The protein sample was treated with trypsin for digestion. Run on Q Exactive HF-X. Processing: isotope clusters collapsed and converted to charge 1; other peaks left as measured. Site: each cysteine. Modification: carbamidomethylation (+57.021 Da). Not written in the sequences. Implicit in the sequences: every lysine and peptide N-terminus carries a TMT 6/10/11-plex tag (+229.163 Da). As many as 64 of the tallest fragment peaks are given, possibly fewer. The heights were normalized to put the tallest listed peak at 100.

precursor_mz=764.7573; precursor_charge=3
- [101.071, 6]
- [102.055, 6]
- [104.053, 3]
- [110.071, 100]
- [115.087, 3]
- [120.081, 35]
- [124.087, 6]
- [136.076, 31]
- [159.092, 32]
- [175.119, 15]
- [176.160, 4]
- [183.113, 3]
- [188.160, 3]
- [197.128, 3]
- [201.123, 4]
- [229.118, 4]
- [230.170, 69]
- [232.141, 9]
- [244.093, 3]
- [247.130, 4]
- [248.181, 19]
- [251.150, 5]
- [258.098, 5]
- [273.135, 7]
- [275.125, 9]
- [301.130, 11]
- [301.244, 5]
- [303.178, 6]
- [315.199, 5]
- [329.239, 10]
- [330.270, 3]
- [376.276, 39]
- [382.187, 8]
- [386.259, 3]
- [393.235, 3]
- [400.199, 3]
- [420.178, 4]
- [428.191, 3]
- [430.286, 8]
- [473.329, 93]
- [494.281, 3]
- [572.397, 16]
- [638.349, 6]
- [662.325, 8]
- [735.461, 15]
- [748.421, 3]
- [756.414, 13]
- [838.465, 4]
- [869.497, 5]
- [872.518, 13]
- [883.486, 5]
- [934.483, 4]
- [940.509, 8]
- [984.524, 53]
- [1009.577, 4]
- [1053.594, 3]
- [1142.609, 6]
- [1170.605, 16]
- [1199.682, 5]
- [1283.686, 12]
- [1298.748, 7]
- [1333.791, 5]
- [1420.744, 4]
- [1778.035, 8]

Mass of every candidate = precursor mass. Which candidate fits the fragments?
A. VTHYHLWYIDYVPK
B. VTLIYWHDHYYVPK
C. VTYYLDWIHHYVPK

Best fit: C
Matches among the b and y ions: 6 for A, 6 for B and 14 for C.

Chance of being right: 99%
Peak annotations:
- H immonium, 110.071
- y2, 473.329
- intact tag, 230.170
- b6, 984.524
- y1, 376.276
- W immonium, 159.092
- Y immonium, 136.076
- y3, 572.397
- b7, 1170.605
- y4, 735.461
- b4, 756.414
- y5, 872.518
- b8, 1283.686
- int HY, 301.130
- b1, 329.239
- int HH, 275.125
- b2, 430.286
- int HY-CO, 273.135
- a7, 1142.609
- b5, 869.497
- a1, 301.244
- int IH, 251.150
- int LD, 229.118
- int HH-CO, 247.130
- y6, 1009.577
- b9, 1420.744
- int LD-CO, 201.123
- int HYV, 400.199
- int VP, 197.128